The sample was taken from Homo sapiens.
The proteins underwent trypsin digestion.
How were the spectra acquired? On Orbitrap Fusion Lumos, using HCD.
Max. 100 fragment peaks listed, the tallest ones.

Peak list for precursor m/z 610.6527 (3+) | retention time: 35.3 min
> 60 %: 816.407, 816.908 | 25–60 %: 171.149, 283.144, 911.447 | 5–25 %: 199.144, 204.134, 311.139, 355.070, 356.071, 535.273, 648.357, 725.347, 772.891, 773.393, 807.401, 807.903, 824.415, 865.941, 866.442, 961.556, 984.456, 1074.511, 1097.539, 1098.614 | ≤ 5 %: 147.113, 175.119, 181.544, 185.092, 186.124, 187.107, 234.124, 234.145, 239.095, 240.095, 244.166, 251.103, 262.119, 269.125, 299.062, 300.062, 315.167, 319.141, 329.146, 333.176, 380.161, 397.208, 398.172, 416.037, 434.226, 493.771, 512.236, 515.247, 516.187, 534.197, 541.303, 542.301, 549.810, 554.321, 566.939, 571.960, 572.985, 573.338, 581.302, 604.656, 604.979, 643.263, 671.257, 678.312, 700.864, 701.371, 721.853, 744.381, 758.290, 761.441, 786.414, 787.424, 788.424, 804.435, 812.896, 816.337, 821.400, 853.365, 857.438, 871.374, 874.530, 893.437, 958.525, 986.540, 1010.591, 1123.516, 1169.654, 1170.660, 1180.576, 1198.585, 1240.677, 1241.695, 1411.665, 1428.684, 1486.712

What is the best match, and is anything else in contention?
VVSGSC(cam)AAHSLLITTEGK
Assignment confidence: confident, 99%
Competing matches: none in contention

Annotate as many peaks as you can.
147.11 [y1] | 171.15 [a2] | 186.12 [y2-H2O] | 187.11 [y2-NH3] | 199.14 [b2] | 204.13 [y2] | 315.17 [y3-H2O] | 333.18 [y3] | 434.23 [y4] | 535.27 [y5] | 541.30 [y10-NH3(2+)] | 549.81 [y10(2+)] | 604.98 [precursor-NH3(3+)] | 648.36 [y6] | 700.86 [y13(2+)] | 701.37 [y13(2+)+i] | 744.38 [y14(2+)] | 761.44 [y7] | 772.89 [y15(2+)] | 773.39 [y15(2+)+i] | 807.40 [y16-H2O(2+)] | 807.90 [y16-H2O(2+)+i] | 816.41 [y16(2+)] | 816.91 [y16(2+)+i] | 865.94 [y17(2+)] | 866.44 [y17(2+)+i] | 874.53 [y8] | 961.56 [y9] | 1098.61 [y10] | 1169.65 [y11] | 1170.66 [y11+i]

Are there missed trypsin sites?
There are none.